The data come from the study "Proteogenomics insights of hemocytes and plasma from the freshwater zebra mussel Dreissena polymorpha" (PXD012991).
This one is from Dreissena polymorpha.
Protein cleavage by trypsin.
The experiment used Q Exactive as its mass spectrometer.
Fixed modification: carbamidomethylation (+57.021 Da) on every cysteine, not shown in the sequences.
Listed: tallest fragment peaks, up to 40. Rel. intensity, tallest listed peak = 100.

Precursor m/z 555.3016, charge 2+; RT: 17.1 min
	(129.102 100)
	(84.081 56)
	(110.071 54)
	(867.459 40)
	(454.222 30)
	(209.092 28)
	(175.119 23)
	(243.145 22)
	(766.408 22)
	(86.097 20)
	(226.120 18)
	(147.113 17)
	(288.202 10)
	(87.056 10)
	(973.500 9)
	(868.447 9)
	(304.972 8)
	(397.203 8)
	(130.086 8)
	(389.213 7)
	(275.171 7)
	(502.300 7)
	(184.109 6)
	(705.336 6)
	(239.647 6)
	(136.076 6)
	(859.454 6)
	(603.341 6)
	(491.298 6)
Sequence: NKTYTLNGAK
Match probability: 99%
Explained intensity: 62%
Neutral mass: 1108.589 Da
Order not fixed by the main ion series: N1-K2, G8-A9
Ions assigned: 147.113 is y1, 275.171 is y3, 389.213 is y4, 502.300 is y5, 603.341 is y6, 766.408 is y7, 867.459 is y8, 243.145 is b2, 129.102 is y1-H2O, 130.086 is y1-NH3, 226.120 is b2-NH3, 87.056 is a1, 84.081 is imm. K-NH3, 86.097 is imm. L/I, 136.076 is imm. Y